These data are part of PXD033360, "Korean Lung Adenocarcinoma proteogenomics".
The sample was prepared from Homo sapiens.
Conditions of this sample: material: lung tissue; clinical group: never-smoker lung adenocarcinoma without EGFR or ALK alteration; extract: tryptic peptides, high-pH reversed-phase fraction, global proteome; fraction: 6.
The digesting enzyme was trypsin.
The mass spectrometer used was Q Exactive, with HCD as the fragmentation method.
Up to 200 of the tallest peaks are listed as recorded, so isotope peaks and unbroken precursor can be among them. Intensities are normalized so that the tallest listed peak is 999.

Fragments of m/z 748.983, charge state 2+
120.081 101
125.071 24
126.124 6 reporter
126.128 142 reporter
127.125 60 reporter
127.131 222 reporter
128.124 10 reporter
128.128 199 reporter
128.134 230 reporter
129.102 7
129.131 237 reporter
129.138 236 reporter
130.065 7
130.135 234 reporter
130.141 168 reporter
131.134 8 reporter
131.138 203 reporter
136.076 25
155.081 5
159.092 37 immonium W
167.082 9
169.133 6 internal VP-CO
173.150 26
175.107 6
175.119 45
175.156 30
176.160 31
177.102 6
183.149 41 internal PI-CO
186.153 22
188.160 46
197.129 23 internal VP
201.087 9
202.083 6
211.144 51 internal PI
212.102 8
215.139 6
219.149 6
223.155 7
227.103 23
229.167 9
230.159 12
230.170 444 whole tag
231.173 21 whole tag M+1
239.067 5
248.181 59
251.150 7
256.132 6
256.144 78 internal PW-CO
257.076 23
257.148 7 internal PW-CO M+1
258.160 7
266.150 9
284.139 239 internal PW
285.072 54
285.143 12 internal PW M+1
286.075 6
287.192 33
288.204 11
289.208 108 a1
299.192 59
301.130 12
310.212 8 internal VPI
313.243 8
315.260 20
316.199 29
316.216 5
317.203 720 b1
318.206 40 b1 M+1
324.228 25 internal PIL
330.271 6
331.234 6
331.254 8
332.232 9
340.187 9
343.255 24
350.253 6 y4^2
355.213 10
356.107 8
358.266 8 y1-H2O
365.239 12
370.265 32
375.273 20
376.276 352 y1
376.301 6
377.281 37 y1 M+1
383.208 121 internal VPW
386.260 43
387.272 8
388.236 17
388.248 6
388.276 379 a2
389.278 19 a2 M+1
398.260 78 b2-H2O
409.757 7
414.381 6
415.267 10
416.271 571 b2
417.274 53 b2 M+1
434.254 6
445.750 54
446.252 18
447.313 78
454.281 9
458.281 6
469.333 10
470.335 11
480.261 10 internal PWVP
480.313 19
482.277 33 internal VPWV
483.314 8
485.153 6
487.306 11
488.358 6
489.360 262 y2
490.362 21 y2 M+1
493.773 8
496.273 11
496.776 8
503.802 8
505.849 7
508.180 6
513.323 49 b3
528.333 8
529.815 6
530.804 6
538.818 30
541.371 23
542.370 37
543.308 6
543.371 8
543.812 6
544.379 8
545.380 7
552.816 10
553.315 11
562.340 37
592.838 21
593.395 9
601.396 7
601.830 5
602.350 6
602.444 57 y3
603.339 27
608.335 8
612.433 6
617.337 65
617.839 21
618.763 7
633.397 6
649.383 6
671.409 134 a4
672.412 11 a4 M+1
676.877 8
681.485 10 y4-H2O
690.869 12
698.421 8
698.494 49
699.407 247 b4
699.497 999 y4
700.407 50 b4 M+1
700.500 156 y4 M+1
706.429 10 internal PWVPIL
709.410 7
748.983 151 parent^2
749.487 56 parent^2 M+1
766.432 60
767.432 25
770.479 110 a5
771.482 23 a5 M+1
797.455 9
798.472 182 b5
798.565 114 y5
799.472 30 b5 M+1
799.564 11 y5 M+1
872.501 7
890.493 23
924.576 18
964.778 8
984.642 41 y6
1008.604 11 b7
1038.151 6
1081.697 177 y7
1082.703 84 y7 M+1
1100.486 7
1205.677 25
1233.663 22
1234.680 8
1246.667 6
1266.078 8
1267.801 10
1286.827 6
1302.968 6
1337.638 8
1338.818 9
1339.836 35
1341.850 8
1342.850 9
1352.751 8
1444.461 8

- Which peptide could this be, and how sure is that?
  [TMT6plex]-SVPWVPILK[TMT6plex]
Estimated probability: 99%

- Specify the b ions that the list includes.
  b1, b2, b3, b4, b5 and b7.

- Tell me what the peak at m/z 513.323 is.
  Peak m/z 513.323 -> b3: the first 3 residues (SVP), charge 1+.